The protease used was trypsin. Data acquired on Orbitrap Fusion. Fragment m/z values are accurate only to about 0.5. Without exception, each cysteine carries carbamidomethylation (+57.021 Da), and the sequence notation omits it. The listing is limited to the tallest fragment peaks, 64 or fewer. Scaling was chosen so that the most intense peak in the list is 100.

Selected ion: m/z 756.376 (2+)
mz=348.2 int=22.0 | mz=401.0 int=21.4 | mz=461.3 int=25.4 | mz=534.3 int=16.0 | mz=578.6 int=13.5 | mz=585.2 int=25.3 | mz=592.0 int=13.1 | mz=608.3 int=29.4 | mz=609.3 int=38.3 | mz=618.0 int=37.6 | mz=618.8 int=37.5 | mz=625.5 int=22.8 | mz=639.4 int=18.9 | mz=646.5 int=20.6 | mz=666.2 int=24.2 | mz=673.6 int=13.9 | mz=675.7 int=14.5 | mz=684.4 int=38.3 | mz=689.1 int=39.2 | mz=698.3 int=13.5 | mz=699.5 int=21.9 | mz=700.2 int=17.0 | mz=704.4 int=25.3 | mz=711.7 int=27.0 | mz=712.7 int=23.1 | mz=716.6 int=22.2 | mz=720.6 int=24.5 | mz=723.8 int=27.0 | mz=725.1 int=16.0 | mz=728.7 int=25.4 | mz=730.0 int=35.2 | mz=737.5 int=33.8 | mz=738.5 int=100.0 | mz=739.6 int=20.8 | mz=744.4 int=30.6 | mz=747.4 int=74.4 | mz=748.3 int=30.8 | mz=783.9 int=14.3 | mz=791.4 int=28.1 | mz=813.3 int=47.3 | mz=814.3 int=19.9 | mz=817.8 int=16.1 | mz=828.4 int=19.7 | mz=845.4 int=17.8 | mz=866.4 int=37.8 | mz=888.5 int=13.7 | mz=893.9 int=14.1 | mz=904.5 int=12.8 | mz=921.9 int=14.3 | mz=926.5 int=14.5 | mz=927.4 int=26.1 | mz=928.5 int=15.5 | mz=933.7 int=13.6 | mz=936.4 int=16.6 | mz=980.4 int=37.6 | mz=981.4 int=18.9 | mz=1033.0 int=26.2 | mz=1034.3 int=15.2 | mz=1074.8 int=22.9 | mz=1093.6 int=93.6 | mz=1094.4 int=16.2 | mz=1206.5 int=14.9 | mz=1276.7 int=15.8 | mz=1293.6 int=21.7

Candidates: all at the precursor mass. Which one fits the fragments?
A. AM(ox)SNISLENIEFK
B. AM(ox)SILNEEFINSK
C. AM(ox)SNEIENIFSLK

Candidate B, AM(ox)SILNEEFINSK.

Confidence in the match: 99%
Peak assignments:
- 1093.6: y9
- 747.4: precursor-H2O 2+
- 866.4: y7
- 980.4: y8
- 737.5: y6
- 608.3: y5
- 461.3: y4
- 348.2: y3
- 1293.6: y11
- 981.4: y8 isotope
- 1094.4: y9 isotope
- 1276.7: y11-NH3
- 904.5: b8